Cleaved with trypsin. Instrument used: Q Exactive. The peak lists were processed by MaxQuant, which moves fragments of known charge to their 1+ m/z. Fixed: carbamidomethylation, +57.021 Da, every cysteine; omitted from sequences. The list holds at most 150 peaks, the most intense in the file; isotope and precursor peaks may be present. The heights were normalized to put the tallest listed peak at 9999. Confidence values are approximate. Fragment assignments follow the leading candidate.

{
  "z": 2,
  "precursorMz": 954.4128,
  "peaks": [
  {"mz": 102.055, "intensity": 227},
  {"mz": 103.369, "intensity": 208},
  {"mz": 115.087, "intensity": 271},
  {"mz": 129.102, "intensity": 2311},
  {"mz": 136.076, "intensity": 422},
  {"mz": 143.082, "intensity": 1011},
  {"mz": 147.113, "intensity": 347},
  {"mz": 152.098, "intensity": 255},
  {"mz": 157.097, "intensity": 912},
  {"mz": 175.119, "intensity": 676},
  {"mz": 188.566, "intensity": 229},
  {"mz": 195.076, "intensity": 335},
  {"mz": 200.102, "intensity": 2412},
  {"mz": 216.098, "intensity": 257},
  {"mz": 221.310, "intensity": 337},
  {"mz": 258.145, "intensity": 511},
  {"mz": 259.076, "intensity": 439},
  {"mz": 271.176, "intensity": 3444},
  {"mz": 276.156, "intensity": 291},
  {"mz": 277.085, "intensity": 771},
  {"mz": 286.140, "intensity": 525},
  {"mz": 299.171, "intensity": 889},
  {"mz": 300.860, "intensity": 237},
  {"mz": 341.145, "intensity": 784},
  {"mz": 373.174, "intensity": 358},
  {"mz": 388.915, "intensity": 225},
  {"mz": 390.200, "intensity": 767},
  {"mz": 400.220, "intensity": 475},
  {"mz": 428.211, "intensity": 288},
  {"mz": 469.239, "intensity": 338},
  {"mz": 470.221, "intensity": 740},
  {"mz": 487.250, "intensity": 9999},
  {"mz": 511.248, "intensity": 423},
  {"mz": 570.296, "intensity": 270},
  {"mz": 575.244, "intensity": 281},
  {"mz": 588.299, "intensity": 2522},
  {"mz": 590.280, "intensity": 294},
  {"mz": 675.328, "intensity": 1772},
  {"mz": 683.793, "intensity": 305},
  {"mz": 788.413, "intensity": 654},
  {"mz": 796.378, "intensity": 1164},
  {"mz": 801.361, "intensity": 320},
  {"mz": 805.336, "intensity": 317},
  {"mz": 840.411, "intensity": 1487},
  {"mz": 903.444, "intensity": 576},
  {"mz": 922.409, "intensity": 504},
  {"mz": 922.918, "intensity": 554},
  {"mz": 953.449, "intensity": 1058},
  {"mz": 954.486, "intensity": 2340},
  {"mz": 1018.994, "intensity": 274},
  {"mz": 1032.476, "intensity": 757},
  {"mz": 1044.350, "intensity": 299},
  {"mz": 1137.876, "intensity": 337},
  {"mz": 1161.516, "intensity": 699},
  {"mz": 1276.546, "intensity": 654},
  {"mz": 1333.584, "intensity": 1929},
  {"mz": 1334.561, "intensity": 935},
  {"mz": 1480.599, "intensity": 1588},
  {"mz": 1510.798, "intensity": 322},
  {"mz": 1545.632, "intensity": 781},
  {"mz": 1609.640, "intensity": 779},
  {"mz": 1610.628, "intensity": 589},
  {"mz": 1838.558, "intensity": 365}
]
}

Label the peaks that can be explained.
  147.113 y1
  276.156 y2
  390.200 y3
  487.250 y4
  588.299 y5
  675.328 y6
  788.413 y7
  903.444 y8
  1032.476 y9
  1161.516 y10
  1276.546 y11
  1333.584 y12
  1480.599 y13
  1609.640 y14
  805.336 y14^2+
  143.082 b2
  200.102 b3
  299.171 b4
  428.211 b5
  575.244 b6
  129.102 y1-H2O
  258.145 y2-H2O
  373.174 y3-NH3
  469.239 y4-H2O
  470.221 y4-NH3
  570.296 y5-H2O
  511.248 b6-CH4SO
  115.087 a2
  271.176 a4
  400.220 a5
  922.409 prec-CH4SO^2+
  157.097 int. GV
  259.076 int. EM(ox)-H2O
  277.085 int. EM(ox)
  286.140 int. GVE
  341.145 int. PNE
  102.055 imm. E
  922.918 prec-CH4SO^2+ M+1

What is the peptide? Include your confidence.
1) AAGVEM(ox)GDEEDLSTPNEK (confidence 0.99)